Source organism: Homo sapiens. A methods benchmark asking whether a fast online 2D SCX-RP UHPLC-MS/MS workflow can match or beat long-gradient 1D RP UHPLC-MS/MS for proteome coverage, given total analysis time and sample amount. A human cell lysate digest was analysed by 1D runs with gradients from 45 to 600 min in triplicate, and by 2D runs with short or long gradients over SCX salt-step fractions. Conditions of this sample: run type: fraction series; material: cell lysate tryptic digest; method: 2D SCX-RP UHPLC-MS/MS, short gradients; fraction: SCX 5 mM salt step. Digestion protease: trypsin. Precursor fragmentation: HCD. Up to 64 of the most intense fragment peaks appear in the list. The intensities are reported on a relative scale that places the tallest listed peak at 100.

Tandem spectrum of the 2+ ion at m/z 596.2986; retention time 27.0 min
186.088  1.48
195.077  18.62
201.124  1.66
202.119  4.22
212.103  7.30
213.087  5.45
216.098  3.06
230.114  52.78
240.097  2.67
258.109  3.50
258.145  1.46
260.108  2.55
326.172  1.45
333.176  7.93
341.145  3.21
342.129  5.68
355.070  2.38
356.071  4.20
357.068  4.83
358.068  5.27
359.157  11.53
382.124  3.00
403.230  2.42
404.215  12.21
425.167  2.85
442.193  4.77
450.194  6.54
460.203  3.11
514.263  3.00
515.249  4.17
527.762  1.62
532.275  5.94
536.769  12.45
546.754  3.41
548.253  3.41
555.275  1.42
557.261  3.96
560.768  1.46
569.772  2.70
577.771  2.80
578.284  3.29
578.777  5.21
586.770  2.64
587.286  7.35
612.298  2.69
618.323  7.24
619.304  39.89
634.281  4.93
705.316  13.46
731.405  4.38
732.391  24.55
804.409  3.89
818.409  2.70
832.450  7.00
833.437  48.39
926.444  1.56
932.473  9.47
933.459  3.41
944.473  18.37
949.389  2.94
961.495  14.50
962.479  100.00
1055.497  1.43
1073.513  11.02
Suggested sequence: TQETLSQAGQ[Deamidated]K
Confidence: 99%
Modifications: deamidation on Q10 | Monoisotopic mass: 1190.5779 Da | Explained intensity: 71% | Bond coverage: 7 of 10 | From protein: Tumor protein D54 (TPD52L2, O43399) | Protein's organism: Homo sapiens | Precursor neutral mass: 1190.583 Da
Matched peaks: 333.176 (y3), 404.215 (y4), 532.275 (y5), 619.304 (y6), 732.391 (y7), 833.437 (y8), 962.479 (y9), 230.114 (b2), 359.157 (b3), 460.203 (b4), 258.145 (y2-H2O), 515.249 (y5-NH3), 944.473 (y9-H2O), 1073.513 (y10-NH3), 536.769 (y10-H2O²⁺), 212.103 (b2-H2O), 213.087 (b2-NH3), 341.145 (b3-H2O), 342.129 (b3-NH3), 442.193 (b4-H2O), 555.275 (b5-H2O), 202.119 (a2), 587.286 (precursor-H2O²⁺), 201.124 (internal-LS), 216.098 (internal-SQ), 240.097 (internal-QE-H2O), 258.109 (internal-QE)